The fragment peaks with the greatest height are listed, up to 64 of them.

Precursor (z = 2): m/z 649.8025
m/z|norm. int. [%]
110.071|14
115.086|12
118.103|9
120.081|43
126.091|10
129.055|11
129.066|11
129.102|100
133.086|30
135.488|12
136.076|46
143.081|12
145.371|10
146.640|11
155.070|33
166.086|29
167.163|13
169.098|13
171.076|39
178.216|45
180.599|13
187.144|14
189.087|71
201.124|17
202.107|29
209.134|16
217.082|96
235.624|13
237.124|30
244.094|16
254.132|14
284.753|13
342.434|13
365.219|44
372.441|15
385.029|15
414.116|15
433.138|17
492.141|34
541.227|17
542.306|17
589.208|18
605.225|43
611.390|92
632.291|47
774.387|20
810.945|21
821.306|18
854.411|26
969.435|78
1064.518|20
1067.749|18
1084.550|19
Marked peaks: 166.086: y1, 237.124: y2, 365.219: y3, 854.411: y7, 969.435: y8, 217.082: b2, 821.306: b7, 1064.518: y9-H2O, 189.087: a2, 492.141: DM(+15.99)ND internal, 120.081: immonium F
Putative peptide: SEIDM(+15.99)NDIKAF, probability 99%
Modified residues: oxidation on M5 | Elemental formula: C55H87N13O21S | Theoretical neutral mass: 1297.5860 Da | Precursor error: +3.4 ppm | Backbone bonds with an ion: 7 of 10 | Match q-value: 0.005 | Protein's organism: Homo sapiens | Measured neutral mass: 1297.590 Da | Residues the ladder does not order: S1-E2, M5-D7

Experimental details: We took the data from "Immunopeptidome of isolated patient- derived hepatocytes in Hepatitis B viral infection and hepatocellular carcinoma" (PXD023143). The sample was prepared from Homo sapiens. Sample details: extract: HLA-I bound peptides (immunoprecipitation). Data were acquired on peptides that had not been treated with a protease. The fragmentation method was HCD, and the measurements were made on Orbitrap Fusion Lumos.